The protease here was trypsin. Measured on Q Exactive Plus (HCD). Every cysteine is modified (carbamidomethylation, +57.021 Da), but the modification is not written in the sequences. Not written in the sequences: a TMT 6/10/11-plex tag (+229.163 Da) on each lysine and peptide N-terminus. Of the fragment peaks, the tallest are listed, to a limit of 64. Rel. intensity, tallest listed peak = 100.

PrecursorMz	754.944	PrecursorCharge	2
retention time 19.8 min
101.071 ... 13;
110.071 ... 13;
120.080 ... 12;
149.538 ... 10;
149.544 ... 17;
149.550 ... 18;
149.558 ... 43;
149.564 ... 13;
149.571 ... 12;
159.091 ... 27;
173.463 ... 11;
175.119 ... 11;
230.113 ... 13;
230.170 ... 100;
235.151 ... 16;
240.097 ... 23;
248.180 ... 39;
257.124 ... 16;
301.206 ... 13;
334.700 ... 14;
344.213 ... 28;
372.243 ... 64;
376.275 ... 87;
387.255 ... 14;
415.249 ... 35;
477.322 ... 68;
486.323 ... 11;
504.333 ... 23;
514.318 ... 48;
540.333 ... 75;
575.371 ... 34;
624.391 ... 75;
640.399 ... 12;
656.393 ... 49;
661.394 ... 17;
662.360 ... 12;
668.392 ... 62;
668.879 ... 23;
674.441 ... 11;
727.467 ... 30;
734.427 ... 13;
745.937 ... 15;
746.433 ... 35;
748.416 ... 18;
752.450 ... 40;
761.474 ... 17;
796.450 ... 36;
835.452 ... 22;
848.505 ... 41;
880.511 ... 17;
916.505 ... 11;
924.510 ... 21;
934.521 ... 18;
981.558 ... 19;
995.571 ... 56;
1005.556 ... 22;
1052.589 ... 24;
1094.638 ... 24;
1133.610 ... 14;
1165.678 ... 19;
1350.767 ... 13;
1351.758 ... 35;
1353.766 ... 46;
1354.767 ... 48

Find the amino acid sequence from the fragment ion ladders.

With m/z 754.944 and charge 2+, the precursor has a neutral mass of 1507.873 Da.

Take water plus a proton (19.018) as the start and read the y series from the C-terminus:
y1 376.275: +357.257 = K(+229.16)
y2 504.333: +128.058 = Q
y3 575.371: +71.038 = A
y4 674.441: +99.070 = V
y5 761.474: +87.033 = S
y6 848.505: +87.031 = S
y7 995.571: +147.066 = F
y8 1094.638: +99.067 = V
y9 1165.678: +71.040 = A
From: last y ion; to: whole peptide (MH+); difference: 343.20 = N with the terminal +229.16

b ions, from the N-terminus, starting at a proton (1.007):
b1 344.213: +343.206 = N with the terminal +229.16
b2 415.249: +71.036 = A
b3 514.318: +99.069 = V
b5 748.416: +234.098 = a gap that could be A + Y, or F + S, or H + P
b6 835.452: +87.036 = S
b7 934.521: +99.069 = V
b8 1005.556: +71.035 = A
b9 1133.610: +128.054 = Q
From the final b ion to the full peptide (MH+, water subtracted): 357.26 = K(+229.16)

NAVFSSVAQK matches; calculated mass 1507.876 Da.

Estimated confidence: 99%
Fragment matches: whole tag 230.170, y1 376.275, y7 995.571, b3 514.318, y6 848.505, b2 415.249, precursor-NH3++ 746.433, y3 575.371, b1 344.213, y8 1094.638, y2 504.333, b8 1005.556, b6 835.452, y9 1165.678, b7 934.521, b5 748.416, y5 761.474, precursor-H2O++ 745.937, a2 387.255, b9 1133.610, immonium Q 101.071, immonium F 120.080, a3 486.323, b7-H2O 916.505, y4 674.441